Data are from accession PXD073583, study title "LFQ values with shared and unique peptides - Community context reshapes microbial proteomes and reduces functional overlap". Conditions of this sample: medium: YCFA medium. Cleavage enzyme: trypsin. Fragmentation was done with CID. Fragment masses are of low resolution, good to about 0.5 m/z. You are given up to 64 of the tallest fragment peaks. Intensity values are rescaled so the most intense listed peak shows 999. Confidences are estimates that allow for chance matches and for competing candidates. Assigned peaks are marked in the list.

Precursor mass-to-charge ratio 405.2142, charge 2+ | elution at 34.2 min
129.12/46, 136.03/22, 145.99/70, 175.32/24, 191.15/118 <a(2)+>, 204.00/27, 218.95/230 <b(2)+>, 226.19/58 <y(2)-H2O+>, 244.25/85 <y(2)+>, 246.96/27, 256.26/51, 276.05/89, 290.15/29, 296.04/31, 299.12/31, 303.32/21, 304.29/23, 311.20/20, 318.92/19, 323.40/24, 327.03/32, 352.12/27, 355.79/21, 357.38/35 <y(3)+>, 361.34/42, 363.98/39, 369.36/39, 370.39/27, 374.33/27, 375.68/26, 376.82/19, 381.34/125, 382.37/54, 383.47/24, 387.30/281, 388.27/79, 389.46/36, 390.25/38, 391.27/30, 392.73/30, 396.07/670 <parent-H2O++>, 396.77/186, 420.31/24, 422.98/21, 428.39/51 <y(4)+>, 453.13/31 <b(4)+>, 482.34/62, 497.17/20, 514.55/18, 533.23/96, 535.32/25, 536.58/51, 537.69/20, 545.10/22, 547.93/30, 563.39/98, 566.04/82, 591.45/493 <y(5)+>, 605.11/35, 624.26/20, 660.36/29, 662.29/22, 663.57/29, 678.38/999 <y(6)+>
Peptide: MSYALPK (99%)
PTMs: none | Formula: C37H60N8O10S | Theoretical neutral mass: 808.4153 Da | Matched intensity: 53% | Bonds covered: 5 of 6 | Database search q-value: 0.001 | Source protein: Uridine kinase (SAMN02745229_01534, A0A1M5YJ35) | Location: 406-412